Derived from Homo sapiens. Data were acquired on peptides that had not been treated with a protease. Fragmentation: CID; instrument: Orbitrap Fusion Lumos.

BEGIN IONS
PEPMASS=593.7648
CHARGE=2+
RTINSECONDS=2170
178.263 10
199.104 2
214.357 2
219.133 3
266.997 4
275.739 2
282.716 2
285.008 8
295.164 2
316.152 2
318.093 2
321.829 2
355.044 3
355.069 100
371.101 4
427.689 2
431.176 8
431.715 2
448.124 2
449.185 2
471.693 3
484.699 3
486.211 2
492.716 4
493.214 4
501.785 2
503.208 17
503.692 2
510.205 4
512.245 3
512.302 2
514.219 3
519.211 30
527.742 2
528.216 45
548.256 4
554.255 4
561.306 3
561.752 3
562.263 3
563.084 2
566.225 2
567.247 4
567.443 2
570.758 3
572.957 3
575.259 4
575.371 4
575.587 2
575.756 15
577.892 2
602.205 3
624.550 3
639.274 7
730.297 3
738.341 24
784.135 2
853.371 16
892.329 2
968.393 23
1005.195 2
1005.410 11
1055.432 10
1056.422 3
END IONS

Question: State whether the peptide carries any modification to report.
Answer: Modifications to report: none.

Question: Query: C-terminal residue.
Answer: Leucine or isoleucine, i.e. L/I.

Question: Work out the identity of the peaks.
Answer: 528.216 = b10++ | 519.211 = b10-H2O++ | 738.341 = b7 | 968.393 = b9 | 853.371 = b8 | 1055.432 = b10 | 431.176 = y4-H2O | 639.274 = b6 | 548.256 = y5 | 493.214 = y9-H2O++ 13C | 492.716 = y9-H2O++ | 484.699 = b9++ | 219.133 = y2 | 449.185 = y4 | 318.093 = int(DDS) | 316.152 = y3-H2O

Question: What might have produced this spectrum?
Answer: {"SPHSTEVDDSL": "99%"}